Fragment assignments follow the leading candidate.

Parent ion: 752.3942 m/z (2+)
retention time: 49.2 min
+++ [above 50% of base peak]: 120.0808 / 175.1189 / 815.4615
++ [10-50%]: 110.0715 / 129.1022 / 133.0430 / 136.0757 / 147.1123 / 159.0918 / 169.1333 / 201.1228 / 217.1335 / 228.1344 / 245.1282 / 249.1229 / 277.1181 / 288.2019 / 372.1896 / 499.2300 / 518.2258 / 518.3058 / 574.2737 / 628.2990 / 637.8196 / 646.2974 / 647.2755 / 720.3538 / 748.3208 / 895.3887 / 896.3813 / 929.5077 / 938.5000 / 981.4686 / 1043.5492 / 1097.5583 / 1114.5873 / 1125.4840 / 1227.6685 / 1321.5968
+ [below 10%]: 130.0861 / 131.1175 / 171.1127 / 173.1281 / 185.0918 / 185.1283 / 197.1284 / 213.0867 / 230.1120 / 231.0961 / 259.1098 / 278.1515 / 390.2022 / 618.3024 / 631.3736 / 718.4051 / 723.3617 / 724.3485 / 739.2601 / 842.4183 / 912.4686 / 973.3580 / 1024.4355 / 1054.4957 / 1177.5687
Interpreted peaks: 120.0808: imm(F), 173.1281: SL-28 internal, 175.1189: y1, 185.0918: PS internal, 185.1283: LA internal, 201.1228: SL internal, 213.0867: TE-18 internal, 231.0961: TE internal, 249.1229: a2, 259.1098: b2-18, 277.1181: b2, 288.2019: y2, 372.1896: b3-18, 390.2022: b3, 631.3736: y5, 718.4051: y6, 815.4615: y7, 912.4686: y8-17, 929.5077: y8, 1043.5492: y9, 1097.5583: y10-17, 1114.5873: y10, 1227.6685: y11
Candidate: EFLANNPSLTEIR
Certainty: confident, 99%
Alternative assignments: none close
Mods: none; Molecular formula: C66H106N18O22; Precursor mass error: +0.6 ppm; Backbone bonds with an ion: 9 of 12; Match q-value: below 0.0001; Observed mass: 1502.774 Da; Residues whose order the peaks leave open: E1-F2, L9-E11

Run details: Source organism: Ovis aries. Sample conditions: strain: hair sheep. The digesting enzyme was trypsin. Note that the instrument was Q Exactive Plus.